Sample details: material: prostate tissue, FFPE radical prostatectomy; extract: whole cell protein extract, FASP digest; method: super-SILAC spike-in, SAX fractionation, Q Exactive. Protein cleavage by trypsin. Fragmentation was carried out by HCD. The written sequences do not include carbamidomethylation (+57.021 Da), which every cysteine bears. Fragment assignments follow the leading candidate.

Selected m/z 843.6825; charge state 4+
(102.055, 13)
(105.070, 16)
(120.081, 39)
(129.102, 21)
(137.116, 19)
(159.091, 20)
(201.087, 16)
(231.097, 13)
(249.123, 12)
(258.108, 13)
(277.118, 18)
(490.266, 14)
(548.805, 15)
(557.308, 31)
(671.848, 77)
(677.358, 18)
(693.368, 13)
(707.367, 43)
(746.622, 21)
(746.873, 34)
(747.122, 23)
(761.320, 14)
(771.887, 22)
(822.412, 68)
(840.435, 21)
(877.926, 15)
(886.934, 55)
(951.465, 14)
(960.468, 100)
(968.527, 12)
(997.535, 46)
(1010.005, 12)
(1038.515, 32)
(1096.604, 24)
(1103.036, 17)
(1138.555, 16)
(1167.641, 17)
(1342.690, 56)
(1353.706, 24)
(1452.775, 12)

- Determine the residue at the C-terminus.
  R, arginine.

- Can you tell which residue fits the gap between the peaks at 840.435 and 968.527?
  gap=128.092; residue=lysine (K); residue mass=128.095

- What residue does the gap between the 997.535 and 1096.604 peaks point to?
  The interval measures 99.069 and matches valine (V), residue mass 99.068.

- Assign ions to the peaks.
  {"693.37": "y5", "840.44": "y6", "968.53": "y7", "1342.69": "y11", "671.85": "y11 2+", "707.37": "y12 2+", "771.89": "y13 2+", "822.41": "y14 2+", "886.93": "y15 2+", "960.47": "y16 2+", "1010.01": "y17 2+", "1038.52": "y18 2+", "1103.04": "y19 2+", "1138.56": "y20 2+", "557.31": "b4", "997.54": "b8", "1096.60": "b9", "548.81": "b9 2+", "1167.64": "b10", "1353.71": "b12", "677.36": "b12 2+", "1452.78": "b13", "877.93": "y15-H2O 2+", "951.47": "y16-H2O 2+", "490.27": "b8-H2O 2+", "201.09": "internal-AE", "231.10": "internal-TE", "249.12": "internal-FE-CO", "258.11": "internal-AEG", "277.12": "internal-FE", "102.06": "E immonium", "120.08": "F immonium", "159.09": "W immonium"}

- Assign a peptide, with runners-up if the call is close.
  #1 KLEWPLTEVAEGVFETEAPGGYKFYLQNR, near certain

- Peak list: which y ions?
  y5, y6, y7, y11, y12, y13, y14, y15, y16, y17, y18, y19 and y20.

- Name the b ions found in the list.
  b4, b8, b9, b10, b12 and b13.

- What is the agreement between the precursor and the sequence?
  Computed m/z 843.6791, giving +4.0 ppm error.